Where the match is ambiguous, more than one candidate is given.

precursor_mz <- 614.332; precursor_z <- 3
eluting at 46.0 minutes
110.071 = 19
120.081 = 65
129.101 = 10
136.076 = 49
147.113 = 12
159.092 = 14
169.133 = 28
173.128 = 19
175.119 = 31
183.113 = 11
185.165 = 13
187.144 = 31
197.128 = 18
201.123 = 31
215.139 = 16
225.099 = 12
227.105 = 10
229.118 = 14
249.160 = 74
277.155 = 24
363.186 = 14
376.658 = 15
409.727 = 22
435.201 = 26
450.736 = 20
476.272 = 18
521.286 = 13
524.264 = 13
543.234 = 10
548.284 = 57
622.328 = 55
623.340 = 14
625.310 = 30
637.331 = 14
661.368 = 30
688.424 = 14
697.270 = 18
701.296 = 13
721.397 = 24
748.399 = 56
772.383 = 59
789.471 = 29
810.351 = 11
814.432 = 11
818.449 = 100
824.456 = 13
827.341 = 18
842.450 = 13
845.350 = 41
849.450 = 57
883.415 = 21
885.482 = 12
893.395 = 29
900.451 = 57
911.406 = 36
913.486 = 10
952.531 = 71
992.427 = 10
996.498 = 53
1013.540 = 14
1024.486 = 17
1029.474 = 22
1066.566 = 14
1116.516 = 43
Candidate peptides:
* LKGEIDVSVPELEGDLK (60%)
Precursor neutral mass: 1839.974 Da
Fragment annotation: y_1-H2O at 129.10, y_1 at 147.11, y_8++ at 450.74, b_8-H2O at 824.46, b_8 at 842.45, y_8 at 900.45

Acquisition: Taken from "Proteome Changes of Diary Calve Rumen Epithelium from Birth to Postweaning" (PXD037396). Species of origin: Bos taurus. Protein digestion was performed with trypsin. The spectra come from Q Exactive HF, and fragmentation was by HCD.